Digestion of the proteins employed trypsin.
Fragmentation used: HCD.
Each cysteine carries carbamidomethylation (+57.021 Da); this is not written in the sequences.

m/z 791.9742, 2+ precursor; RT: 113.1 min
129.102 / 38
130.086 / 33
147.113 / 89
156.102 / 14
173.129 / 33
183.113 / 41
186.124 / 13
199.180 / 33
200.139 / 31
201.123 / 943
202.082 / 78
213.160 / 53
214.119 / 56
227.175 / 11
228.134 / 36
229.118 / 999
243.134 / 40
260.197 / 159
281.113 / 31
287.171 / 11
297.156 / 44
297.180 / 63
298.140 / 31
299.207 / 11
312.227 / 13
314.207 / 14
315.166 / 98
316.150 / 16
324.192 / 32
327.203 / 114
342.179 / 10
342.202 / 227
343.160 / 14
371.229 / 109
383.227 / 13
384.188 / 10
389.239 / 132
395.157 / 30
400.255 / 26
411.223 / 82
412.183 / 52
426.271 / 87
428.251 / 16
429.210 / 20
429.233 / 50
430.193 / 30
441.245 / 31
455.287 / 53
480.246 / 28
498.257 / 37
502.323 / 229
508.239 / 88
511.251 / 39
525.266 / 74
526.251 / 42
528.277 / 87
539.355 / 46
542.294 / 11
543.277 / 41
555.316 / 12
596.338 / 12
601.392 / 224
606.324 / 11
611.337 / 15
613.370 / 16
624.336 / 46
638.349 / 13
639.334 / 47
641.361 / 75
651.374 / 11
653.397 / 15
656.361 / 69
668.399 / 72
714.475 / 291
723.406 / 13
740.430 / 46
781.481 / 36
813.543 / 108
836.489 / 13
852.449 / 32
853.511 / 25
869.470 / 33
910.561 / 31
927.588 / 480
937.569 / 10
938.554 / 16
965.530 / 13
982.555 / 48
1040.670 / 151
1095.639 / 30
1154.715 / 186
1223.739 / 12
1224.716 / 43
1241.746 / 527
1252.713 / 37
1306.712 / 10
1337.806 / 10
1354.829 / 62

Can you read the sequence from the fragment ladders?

The uncharged mass of the precursor at m/z 791.9742 (2+) is 1581.934 Da.

In the y series, reading runs from the C-terminus and begins at water plus a proton (19.018):
y1 147.113: +128.095 = K
y2 260.197: +113.084 = L/I
y3 389.239: +129.042 = E
y4 502.323: +113.084 = L/I
y5 601.392: +99.069 = V
y6 714.475: +113.083 = L/I
y7 813.543: +99.068 = V
y8 927.588: +114.045 = N
y9 1040.670: +113.082 = L/I
y10 1154.715: +114.045 = N
y11 1241.746: +87.031 = S
y12 1354.829: +113.083 = L/I
From the final y ion to the full peptide (MH+): 228.11 = a gap, perhaps D + L/I, or E + V, or M + P

For the b series, read from the N-terminus and start from a proton (1.007):
b2 229.118: +228.111 = a gap, perhaps D + L/I, or E + V, or M + P
b3 342.202: +113.084 = L/I
b4 429.233: +87.031 = S
b5 543.277: +114.044 = N
b6 656.361: +113.084 = L/I
b8 869.470: +213.109 = a gap, perhaps G + R, or N + V
b9 982.555: +113.085 = L/I

Reading, N- to C-terminus: {228.111}LSNLNVLVLELK (unresolved stretches are given as masses). L = Leu or Ile.

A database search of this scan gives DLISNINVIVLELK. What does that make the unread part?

- DL: calculated 228.111, observed 228.111
The peptide's calculated mass is 1581.934 Da.

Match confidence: 99%
Assigned peaks: 147.113 = y1, 260.197 = y2, 389.239 = y3, 502.323 = y4, 601.392 = y5, 714.475 = y6, 813.543 = y7, 927.588 = y8, 1040.670 = y9, 1154.715 = y10, 1241.746 = y11, 1354.829 = y12, 229.118 = b2, 342.202 = b3, 429.233 = b4, 543.277 = b5, 656.361 = b6, 869.470 = b8, 982.555 = b9, 129.102 = y1-H2O, 130.086 = y1-NH3, 371.229 = y3-H2O, 910.561 = y8-NH3, 455.287 = y8-H2O^2, 1223.739 = y11-H2O, 1224.716 = y11-NH3, 1337.806 = y12-NH3, 324.192 = b3-H2O, 411.223 = b4-H2O, 525.266 = b5-H2O, 526.251 = b5-NH3, 638.349 = b6-H2O, 639.334 = b6-NH3, 852.449 = b8-NH3, 965.530 = b9-NH3, 201.123 = a2, 314.207 = a3, 186.124 = int. NV-CO, 199.180 = int. LI-CO, 200.139 = int. NI-CO, 202.082 = int. SN, 213.160 = int. VI, 214.119 = int. NV, 227.175 = int. LI, 228.134 = int. NI, 243.134 = int. LE, 297.156 = int. ISN-H2O, 312.227 = int. VIV, 315.166 = int. ISN, 327.203 = int. INV, 342.179 = int. NIN, 426.271 = int. NVIV, 428.251 = int. LISN, 429.210 = int. SNIN, 441.245 = int. NINV